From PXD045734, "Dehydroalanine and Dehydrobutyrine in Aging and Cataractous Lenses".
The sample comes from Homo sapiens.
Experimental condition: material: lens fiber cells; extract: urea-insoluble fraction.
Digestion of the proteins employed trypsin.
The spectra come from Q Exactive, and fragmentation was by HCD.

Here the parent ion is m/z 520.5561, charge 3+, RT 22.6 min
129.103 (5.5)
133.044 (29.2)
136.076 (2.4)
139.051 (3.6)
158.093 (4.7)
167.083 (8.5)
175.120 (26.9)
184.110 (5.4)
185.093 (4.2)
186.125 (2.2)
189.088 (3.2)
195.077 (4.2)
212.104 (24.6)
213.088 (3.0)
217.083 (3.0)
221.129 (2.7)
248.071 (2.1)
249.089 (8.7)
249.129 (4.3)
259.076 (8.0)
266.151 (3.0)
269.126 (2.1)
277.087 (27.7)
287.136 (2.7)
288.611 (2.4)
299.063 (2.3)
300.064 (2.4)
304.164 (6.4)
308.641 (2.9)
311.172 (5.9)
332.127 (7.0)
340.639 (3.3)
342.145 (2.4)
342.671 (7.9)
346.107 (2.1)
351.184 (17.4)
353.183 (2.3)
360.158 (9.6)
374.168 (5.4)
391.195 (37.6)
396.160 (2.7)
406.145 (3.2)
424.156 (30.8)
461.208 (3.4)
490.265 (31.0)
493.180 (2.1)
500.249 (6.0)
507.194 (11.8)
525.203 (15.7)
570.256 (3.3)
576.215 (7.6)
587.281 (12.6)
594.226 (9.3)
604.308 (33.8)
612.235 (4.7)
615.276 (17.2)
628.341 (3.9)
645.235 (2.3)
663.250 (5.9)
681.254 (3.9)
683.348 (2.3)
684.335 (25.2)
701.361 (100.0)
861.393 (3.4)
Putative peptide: M[+15.9949]EFTSSC[+57.0215]PNVSER (confident, 99%)
Modifications: oxidation on M1 and carbamidomethylation on C7; Elemental formula: C62H98N18O25S2; Calculated mass: 1558.6392 Da; Matched intensity: 82%; Cleavages seen: 11 of 12; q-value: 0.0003; Species: Homo sapiens; Precursor neutral mass: 1558.646 Da; Stretches of unproven order: M1-E2
Marked peaks: {"175.120": "y1", "304.164": "y2", "391.195": "y3", "490.265": "y4", "604.308": "y5", "701.361": "y6", "351.184": "y6(2+)", "861.393": "y7", "277.087": "b2", "424.156": "b3", "525.203": "b4", "612.235": "b5", "158.093": "y1-NH3", "287.136": "y2-NH3", "374.168": "y3-NH3", "587.281": "y5-NH3", "683.348": "y6-H2O", "684.335": "y6-NH3", "342.671": "y6-NH3(2+)", "213.088": "b2-CH4SO", "259.076": "b2-H2O", "360.158": "b3-CH4SO", "406.145": "b3-H2O", "461.208": "b4-CH4SO", "507.194": "b4-H2O", "594.226": "b5-H2O", "681.254": "b6-H2O", "249.089": "a2", "396.160": "a3", "184.110": "int(PN-CO)", "189.088": "int(TS)", "212.104": "int(PN)", "217.083": "int(SE)", "248.071": "int(SC[+57.0215])", "311.172": "int(PNV)", "133.044": "C(cam) immonium"}